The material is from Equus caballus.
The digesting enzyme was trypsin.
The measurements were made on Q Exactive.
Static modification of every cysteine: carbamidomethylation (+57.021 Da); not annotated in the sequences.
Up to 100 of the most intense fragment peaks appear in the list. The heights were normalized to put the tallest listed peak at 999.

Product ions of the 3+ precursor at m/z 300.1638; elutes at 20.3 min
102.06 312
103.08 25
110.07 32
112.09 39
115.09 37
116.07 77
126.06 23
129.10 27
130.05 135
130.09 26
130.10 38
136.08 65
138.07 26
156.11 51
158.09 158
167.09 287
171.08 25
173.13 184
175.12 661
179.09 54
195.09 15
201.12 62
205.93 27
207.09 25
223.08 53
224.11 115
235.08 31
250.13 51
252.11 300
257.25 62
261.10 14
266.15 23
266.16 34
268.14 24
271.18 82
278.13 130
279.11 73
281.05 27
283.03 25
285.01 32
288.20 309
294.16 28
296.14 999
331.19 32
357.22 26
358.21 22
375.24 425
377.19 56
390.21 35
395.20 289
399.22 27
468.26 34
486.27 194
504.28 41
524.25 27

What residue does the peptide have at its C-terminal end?
Arginine (R).

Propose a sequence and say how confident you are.
HEKESLR
Confidence: 98%
Alternatives: -

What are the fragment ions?
| m/z | ion |
|---|---|
| 102.06 | imm(E) |
| 110.07 | imm(H) |
| 112.09 | imm(R-NH3) |
| 158.09 | y1-NH3 |
| 175.12 | y1 |
| 271.18 | y2-NH3 |
| 288.20 | y2 |
| 294.16 | precursor-H2O³⁺ |
| 357.22 | y3-H2O |
| 358.21 | y3-NH3 |
| 375.24 | y3 |
| 377.19 | b3-H2O |
| 395.20 | b3 |
| 486.27 | y4-H2O |
| 504.28 | y4 |
| 524.25 | b4 |

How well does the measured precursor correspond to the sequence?
The theoretical m/z is 300.1629, which gives an error of +3.0 ppm.

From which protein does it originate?
Formin 1 (FMN1, A0A5F5PP37), residues 435 to 441.